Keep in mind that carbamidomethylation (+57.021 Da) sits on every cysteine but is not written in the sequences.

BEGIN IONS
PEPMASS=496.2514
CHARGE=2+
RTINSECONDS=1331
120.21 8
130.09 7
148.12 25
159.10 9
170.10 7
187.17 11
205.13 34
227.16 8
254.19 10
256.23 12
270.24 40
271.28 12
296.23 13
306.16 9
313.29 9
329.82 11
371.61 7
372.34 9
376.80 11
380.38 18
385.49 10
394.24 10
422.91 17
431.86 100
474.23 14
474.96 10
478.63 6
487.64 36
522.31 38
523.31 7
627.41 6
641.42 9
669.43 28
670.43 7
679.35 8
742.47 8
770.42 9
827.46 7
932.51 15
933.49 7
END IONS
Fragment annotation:
148.12: y(1)
205.13: y(2)
306.16: y(3)
679.35: y(6)
313.29: b(2)
270.24: b(4)^2
394.24: b(6)^2
422.91: b(7)^2
130.09: y(1)-H2O
187.17: y(2)-H2O
296.23: b(2)-NH3
522.31: b(4)-NH3
669.43: b(5)-NH3
770.42: b(6)-NH3
827.46: b(7)-NH3
487.64: precursor-H2O^2
120.21: F immonium
523.31: b(4)-NH3 isotope
670.43: b(5)-NH3 isotope
Peptide candidates:
* RRPEFTGE: 99%
PTMs: none
Monoisotopic mass: 990.4883 Da
Precursor mass error: -0.0 ppm
Organism: Mycolicibacterium smegmatis
Precursor neutral mass: 990.488 Da

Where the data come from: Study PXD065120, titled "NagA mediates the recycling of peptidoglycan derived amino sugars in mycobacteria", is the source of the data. The sample was sourced from Mycolicibacterium smegmatis. Experimental condition: material: whole cells; medium: Middlebrook 7H9; time: mid-exponential phase (OD600 0.8); genotype: wild type. Proteins were digested with trypsin. MS/MS acquired on Orbitrap Fusion. MS2 resolution: low (0.5 m/z tolerance).